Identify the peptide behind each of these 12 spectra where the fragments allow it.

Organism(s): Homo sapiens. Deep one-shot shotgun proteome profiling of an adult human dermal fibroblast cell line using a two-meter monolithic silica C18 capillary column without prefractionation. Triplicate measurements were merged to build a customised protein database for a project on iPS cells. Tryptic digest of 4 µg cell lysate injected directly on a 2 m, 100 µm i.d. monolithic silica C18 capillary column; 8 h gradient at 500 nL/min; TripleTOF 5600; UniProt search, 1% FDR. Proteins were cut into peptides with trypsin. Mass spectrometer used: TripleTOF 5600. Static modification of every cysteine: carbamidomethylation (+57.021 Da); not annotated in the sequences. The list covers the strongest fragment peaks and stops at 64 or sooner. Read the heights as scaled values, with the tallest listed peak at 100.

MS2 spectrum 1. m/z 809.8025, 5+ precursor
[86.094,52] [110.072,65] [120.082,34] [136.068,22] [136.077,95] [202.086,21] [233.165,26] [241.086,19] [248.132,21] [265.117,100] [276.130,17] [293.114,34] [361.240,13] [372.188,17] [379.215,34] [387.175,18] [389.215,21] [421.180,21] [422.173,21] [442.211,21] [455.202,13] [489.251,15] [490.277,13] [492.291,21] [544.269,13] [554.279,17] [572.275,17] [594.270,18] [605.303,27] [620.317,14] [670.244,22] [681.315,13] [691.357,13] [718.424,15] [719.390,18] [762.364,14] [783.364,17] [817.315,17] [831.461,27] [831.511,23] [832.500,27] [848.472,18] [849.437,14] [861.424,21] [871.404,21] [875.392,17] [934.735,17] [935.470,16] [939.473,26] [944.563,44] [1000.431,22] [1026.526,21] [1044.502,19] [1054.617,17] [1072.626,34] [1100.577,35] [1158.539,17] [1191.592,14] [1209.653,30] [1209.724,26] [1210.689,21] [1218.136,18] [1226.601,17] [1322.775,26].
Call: YEQFIFADHTNMIHVENVYEEILHQILLDETLK, 90%
Mass error: -5.4 ppm
Intensity explained: 45%
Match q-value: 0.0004
Stretches of unproven order: Y1-E2, F4-I5, F6-I13, H14-E21, L23-H24, D29-E30, T31-K33
Interpreted peaks: 86.094: L/I immonium, 110.072: H immonium, 120.082: F immonium, 136.077: Y immonium, 265.117: a2, 276.130: QF internal, 293.114: b2, 361.240: y3, 389.215: QFI internal, 421.180: b3, 492.291: ILHQ internal, 605.303: y5, 681.315: b5, 718.424: y12 2+, 944.563: y8, 1054.617: y9-H2O, 1072.626: y9, 1209.653: y20-NH3 2+, 1218.136: y20 2+, 1322.775: y11

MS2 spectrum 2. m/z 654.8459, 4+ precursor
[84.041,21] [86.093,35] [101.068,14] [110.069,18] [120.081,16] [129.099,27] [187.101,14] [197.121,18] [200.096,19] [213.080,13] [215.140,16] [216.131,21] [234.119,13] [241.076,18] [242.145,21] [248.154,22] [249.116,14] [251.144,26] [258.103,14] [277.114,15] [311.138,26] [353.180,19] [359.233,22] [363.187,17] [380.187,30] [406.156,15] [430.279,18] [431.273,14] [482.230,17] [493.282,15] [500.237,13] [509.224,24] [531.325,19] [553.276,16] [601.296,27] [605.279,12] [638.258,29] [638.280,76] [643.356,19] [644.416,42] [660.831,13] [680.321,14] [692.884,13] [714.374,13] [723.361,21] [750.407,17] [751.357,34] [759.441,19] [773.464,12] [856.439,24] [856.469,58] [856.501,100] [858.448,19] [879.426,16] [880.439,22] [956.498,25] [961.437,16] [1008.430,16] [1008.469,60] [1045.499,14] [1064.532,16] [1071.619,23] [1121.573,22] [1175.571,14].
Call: TAFLLNIQLFEELQELLTHDTK, 90%
Mass error: -11.5 ppm
Intensity explained: 14%
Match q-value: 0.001
Stretches of unproven order: T1-I7, L9-Q14, E15-L16, D20-K22
Interpreted peaks: 110.069: H immonium, 120.081: F immonium, 363.187: y3, 482.230: y4-H2O, 500.237: y4, 601.296: y5, 643.356: b6-NH3, 714.374: y6, 773.464: b7, 858.448: y14 2+, 956.498: y8

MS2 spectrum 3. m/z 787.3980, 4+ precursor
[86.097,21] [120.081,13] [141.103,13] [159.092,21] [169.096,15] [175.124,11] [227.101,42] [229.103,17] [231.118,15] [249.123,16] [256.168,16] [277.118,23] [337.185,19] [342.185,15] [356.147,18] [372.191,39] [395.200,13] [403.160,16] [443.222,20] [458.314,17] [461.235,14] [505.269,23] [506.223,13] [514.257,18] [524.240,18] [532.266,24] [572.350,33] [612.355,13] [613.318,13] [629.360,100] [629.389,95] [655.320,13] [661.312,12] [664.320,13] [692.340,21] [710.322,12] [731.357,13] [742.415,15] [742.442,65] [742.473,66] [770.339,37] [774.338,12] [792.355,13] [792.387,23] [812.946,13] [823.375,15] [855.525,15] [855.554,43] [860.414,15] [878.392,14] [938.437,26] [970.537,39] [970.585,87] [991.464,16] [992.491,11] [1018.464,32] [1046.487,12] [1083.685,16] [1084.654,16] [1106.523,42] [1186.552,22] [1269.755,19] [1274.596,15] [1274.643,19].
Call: EFLAAMEPEPAPAPAPEEWLDILGNGLLR, 90%
Mass error: -5.2 ppm
Intensity explained: 50%
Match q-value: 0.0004
Stretches of unproven order: E1-F2, L3-A4, M6-E7, P8-E9, P10-A11, P12-A15, P16-E18, W19-L20, G26-R29
Interpreted peaks: 86.097: L/I immonium, 120.081: F immonium, 159.092: W immonium, 249.123: a2, 256.168: LAA internal, 277.118: b2, 356.147: EPE internal, 372.191: b3-H2O, 443.222: b4-H2O, 458.314: y4, 461.235: b4, 514.257: b5-H2O, 524.240: PAPEE internal, 532.266: b5, 572.350: y5, 612.355: y6-NH3, 629.389: y6, 710.322: PAPEEW internal, 742.442: y7, 770.339: PEEWLD internal, 774.338: b7-H2O, 792.355: b7, 812.946: y14 2+, 855.554: y8, 970.585: y9, 1018.464: b9, 1186.552: b11, 1269.755: y11

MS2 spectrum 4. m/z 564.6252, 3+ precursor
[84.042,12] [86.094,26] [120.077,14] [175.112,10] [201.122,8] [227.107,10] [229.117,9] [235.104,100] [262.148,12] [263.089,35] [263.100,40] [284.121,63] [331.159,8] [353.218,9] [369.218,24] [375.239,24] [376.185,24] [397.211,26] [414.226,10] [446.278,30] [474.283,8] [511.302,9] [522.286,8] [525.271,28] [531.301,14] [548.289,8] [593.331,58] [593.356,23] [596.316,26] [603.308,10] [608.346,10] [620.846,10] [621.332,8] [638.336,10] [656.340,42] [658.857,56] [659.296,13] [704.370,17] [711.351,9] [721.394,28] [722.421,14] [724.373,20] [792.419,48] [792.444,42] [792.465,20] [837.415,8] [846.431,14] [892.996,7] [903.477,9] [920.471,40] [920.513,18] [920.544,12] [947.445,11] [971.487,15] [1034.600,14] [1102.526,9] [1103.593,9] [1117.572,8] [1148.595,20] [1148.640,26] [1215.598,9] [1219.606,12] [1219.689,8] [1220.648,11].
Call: DFLPADIQAQFAISR, 99%
Mass error: -8.3 ppm
Intensity explained: 47%
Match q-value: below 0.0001
Stretches of unproven order: D1-F2, P4-A5, S14-R15
Interpreted peaks: 86.094: L/I immonium, 201.122: IS internal, 229.117: DI internal, 235.104: a2, 262.148: y2, 263.100: b2, 284.121: PAD internal, 375.239: y3, 376.185: b3, 446.278: y4, 593.331: y5, 658.857: y12 2+, 659.296: b6, 704.370: y6-NH3, 721.394: y6, 792.444: y7, 903.477: y8-NH3, 920.513: y8, 971.487: b9, 1148.595: y10

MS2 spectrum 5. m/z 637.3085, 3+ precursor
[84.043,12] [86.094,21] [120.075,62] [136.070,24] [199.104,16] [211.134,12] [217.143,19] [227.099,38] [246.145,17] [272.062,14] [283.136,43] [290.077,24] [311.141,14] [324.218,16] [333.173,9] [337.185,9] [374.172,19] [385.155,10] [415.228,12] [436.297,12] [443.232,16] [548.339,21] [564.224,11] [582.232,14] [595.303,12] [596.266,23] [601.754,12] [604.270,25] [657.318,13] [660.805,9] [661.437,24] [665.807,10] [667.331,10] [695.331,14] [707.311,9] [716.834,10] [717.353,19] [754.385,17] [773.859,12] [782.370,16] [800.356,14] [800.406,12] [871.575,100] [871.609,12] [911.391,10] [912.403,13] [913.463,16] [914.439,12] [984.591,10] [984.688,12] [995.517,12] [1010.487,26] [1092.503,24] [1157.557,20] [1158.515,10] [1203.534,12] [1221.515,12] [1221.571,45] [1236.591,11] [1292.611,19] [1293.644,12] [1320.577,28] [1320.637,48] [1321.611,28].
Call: YFSLDLTHDEVPEFVV, 90%
Mass error: -5.7 ppm
Intensity explained: 9%
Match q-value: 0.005
Stretches of unproven order: Y1-F2, S3-D9, E10-V11, P12-E13, F14-V16
Interpreted peaks: 86.094: L/I immonium, 311.141: b2, 660.805: b11 2+, 773.859: b13 2+, 800.406: y14 2+, 1092.503: b9, 1203.534: b10-H2O

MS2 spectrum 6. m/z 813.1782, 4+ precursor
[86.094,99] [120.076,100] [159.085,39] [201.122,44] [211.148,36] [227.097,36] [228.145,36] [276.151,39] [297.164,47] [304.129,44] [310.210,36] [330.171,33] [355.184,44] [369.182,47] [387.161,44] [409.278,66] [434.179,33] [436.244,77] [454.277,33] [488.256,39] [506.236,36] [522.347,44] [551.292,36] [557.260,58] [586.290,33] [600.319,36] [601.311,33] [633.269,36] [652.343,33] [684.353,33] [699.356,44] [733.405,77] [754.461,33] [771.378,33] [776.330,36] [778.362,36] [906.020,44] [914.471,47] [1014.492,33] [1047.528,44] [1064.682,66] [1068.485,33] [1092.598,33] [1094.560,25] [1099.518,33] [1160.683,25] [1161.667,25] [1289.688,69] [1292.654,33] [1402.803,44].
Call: VTLSALDTSESSFTPLVVIELAQDVKEETK, 60%
Interpreted peaks: 86.094: L/I immonium, 201.122: b2, 733.405: y6, 906.020: y16 2+, 1047.528: y9

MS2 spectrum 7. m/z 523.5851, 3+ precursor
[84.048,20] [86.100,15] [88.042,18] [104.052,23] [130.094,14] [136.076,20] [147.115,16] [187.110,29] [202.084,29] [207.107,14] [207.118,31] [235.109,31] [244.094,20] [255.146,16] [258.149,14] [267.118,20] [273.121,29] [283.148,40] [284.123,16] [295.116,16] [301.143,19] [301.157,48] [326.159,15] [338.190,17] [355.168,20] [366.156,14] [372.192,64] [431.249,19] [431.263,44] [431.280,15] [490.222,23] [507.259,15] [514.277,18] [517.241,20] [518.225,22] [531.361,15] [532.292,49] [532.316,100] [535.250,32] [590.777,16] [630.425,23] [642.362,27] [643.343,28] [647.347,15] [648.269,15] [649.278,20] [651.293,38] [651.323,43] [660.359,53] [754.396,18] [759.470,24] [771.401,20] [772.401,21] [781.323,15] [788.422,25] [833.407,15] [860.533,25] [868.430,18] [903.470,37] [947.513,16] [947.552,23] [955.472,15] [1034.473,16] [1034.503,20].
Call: NSVAYMDQQTGNLK, 99%
Mass error: +2.2 ppm
Intensity explained: 58%
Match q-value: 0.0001
Stretches of unproven order: N1-S2, G11-L13
Interpreted peaks: 86.100: L/I immonium, 104.052: M immonium, 136.076: Y immonium, 147.115: y1, 187.110: SV internal, 202.084: b2, 235.109: AY internal, 244.094: DQ internal, 258.149: y5-NH3 2+, 267.118: YM-CO internal, 273.121: TGN internal, 284.123: b3-NH3, 295.116: YM internal, 301.157: b3, 355.168: b4-NH3, 372.192: b4, 431.263: y4, 507.259: a5, 517.241: b5-H2O, 518.225: b5-NH3, 532.316: y5, 535.250: b5, 590.777: y10-NH3 2+, 642.362: y6-H2O, 643.343: y6-NH3, 648.269: b6-H2O, 649.278: b6-NH3, 660.359: y6, 771.401: y7-NH3, 781.323: b7, 788.422: y7, 903.470: y8, 1034.503: y9

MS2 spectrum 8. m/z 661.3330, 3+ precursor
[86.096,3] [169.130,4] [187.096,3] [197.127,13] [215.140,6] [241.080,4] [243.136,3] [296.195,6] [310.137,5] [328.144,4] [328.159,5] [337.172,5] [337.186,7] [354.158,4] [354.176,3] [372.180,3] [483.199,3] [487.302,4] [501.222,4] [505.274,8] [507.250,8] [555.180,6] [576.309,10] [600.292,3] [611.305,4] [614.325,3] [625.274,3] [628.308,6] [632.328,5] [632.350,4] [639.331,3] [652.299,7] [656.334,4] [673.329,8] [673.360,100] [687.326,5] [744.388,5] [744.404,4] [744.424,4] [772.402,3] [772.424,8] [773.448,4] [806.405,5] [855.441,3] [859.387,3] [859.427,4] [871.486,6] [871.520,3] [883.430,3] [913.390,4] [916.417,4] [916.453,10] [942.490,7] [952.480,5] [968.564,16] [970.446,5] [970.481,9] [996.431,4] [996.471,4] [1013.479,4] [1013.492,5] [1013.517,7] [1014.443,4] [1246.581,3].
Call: ELEEVSPETPVVPATTQR, 90%
Mass error: -11.7 ppm
Intensity explained: 52%
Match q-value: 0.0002
Stretches of unproven order: E1-L2, P7-T9, T15-R18
Interpreted peaks: 86.096: L/I immonium, 197.127: PV internal, 215.140: a2, 243.136: b2, 296.195: PVV internal, 337.186: y6 2+, 372.180: b3, 483.199: b4-H2O, 501.222: b4, 505.274: y4, 576.309: y5, 600.292: b5, 656.334: y6-NH3, 673.360: y6, 687.326: b6, 772.424: y7, 871.486: y8, 968.564: y9, 996.471: b9-H2O, 1014.443: b9

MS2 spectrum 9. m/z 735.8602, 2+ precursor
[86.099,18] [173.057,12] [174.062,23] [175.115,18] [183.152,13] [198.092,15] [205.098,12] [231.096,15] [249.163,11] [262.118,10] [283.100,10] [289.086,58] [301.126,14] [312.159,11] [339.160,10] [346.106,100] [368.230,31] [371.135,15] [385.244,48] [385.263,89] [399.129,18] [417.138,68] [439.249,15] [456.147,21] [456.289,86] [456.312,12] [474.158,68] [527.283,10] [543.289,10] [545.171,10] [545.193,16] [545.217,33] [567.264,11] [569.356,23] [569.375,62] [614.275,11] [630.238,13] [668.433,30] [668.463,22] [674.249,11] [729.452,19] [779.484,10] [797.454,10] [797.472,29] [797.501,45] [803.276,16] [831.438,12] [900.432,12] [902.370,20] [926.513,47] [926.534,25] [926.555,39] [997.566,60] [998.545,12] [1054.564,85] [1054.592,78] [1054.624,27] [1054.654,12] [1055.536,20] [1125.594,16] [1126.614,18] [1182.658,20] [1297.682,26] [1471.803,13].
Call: (+42.01)-MDGAGAEEVLAPLR, 99%
Mass error: -8.5 ppm
Intensity explained: 56%
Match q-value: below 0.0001
Stretches of unproven order: P12-R14
Interpreted peaks: 86.099: L/I immonium, 173.057: DG internal, 289.086: b2, 346.106: b3, 368.230: y3-NH3, 385.263: y3, 399.129: b4-H2O, 417.138: b4, 456.147: b5-H2O, 456.289: y4, 474.158: b5, 545.193: b6, 569.375: y5, 668.433: y6, 674.249: b7, 779.484: y7-H2O, 797.501: y7, 803.276: b8, 902.370: b9, 926.534: y8, 997.566: y9, 1054.592: y10, 1182.658: y12, 1297.682: y13

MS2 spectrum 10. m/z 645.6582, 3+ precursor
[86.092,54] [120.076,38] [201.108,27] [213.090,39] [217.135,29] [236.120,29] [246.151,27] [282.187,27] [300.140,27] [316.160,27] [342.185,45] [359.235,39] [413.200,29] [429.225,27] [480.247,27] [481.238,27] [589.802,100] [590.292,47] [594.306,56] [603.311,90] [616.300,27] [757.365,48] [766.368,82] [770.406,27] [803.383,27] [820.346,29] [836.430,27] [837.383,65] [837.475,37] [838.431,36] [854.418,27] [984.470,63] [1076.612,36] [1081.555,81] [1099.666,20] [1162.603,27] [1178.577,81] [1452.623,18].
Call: IFYFSVPPFAYEDIAR, 90%
Mass error: -4.5 ppm
Intensity explained: 32%
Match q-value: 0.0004
Stretches of unproven order: I1-V6, F9-A10, E12-D13, A15-R16
Interpreted peaks: 246.151: y2, 359.235: y3, 589.802: y10 2+, 603.311: y5, 766.368: y6, 836.430: b7-H2O, 984.470: y8, 1178.577: y10

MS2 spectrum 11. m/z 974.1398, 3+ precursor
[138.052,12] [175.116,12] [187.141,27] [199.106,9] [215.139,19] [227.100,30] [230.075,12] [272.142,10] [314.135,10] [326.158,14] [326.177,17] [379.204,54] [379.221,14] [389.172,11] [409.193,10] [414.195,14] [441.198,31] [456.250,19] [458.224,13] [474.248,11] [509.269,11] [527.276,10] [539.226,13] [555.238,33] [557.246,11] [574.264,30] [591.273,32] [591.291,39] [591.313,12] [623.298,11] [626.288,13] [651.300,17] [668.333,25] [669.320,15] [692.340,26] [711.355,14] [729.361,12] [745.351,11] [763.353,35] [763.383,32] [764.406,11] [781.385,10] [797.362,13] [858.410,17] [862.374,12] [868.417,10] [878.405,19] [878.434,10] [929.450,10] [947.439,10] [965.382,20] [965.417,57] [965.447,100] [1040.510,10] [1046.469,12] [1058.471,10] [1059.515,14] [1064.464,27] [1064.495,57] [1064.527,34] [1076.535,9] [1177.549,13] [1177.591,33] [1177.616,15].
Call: TISATATTEAEPEVDNLLVSDATPDGFR, 90%
Mass error: -0.3 ppm
Intensity explained: 44%
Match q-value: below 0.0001
Stretches of unproven order: T1-I2, S3-T5, A6-L17, P24-D25, G26-F27
Interpreted peaks: 175.116: y1, 187.141: a2, 215.139: b2, 314.135: TPD internal, 379.204: y3, 441.198: PEVD internal, 456.250: b5-H2O, 474.248: b5, 527.276: b6-H2O, 555.238: PEVDN internal, 574.264: y5-NH3, 591.291: y5, 692.340: y6, 745.351: y7-H2O, 763.383: y7, 858.410: b9-H2O, 878.405: y8, 929.450: b10-H2O, 947.439: y9-H2O, 965.417: y9, 1064.495: y10, 1177.591: y11

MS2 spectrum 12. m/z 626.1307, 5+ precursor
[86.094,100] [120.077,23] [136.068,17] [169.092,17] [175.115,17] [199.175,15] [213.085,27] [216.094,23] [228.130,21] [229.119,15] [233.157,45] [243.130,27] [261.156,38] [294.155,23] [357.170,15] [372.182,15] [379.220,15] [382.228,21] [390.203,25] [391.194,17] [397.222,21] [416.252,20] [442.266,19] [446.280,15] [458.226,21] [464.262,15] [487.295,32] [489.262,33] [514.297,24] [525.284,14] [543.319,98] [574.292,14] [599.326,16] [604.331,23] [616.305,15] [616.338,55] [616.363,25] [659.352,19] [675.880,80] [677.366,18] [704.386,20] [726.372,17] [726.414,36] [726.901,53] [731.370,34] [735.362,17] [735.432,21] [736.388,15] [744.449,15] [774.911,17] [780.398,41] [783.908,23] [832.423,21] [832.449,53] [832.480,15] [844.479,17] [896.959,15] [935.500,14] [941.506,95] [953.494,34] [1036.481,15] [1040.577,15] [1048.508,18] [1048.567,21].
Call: FLEVQYLTGGLIEPDTPGRVPLDEALQR, 99%
Mass error: -7.2 ppm
Intensity explained: 44%
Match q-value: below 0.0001
Stretches of unproven order: F1-L2, Q5-Y6, L7-L11, P17-R19, P21-L22, A25-R28
Interpreted peaks: 86.094: L/I immonium, 229.119: EV internal, 261.156: b2, 390.203: b3, 487.295: y4, 489.262: b4, 599.326: b5-H2O, 616.338: y5, 675.880: y12 2+, 726.414: y13 2+, 731.370: y6, 774.911: y14-H2O 2+, 780.398: b6, 783.908: y14 2+, 832.449: y15 2+, 896.959: y16 2+, 941.506: y8, 953.494: y17 2+, 1040.577: y9